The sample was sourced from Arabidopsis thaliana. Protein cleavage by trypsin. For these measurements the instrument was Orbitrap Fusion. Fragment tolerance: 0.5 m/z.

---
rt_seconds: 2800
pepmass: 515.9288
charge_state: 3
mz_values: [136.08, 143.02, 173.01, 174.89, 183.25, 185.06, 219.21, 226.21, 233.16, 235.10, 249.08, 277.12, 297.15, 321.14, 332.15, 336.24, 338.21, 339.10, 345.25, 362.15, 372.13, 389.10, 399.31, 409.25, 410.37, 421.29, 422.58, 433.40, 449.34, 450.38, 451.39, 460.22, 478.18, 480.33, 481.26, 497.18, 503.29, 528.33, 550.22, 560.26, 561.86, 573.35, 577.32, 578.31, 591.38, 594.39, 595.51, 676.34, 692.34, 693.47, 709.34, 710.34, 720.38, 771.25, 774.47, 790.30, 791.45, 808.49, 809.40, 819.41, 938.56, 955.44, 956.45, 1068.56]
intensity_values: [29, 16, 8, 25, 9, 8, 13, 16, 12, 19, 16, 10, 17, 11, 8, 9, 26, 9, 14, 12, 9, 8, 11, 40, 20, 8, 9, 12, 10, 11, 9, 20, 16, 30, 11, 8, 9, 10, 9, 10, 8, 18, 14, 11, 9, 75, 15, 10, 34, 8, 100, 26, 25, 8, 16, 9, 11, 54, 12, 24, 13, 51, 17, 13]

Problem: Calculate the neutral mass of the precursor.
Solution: Applying (m/z − 1.00728) × 3 yields 1544.765 Da.

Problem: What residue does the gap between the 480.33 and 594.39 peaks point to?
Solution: Peak-to-peak difference 114.06; matches asparagine (N), residue mass 114.04.

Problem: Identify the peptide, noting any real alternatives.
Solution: AATAYIFVDNAAYR (prob. 99%)

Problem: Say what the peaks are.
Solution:
immonium Y: 136.08
b2: 143.02
b3-H2O: 226.21
b4-H2O: 297.15
y2-NH3: 321.14
y2: 338.21
y3: 409.25
b5-H2O: 460.22
b5 or y8++: 478.18
y4: 480.33
y4 iso1: 481.26
b6-H2O: 573.35
y5-NH3: 577.32
b6: 591.38
y5: 594.39
y5 iso1: 595.51
y6-NH3: 692.34
y6-NH3 iso1: 693.47
y6: 709.34
y6 iso1: 710.34
y7: 808.49
y7 iso1: 809.40
y8: 955.44
y8 iso1: 956.45
y9: 1068.56

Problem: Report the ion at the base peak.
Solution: Peak m/z 709.34 -> y6: the last 6 residues (DNAAYR), charge 1+.

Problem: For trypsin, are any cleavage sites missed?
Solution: Zero missed sites.

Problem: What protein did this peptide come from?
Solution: (thale cress) hypothetical protein (AT9943_LOCUS16537, A0A7G2F0J1), residues 539 to 552 (other genes whose proteins hold it: 5).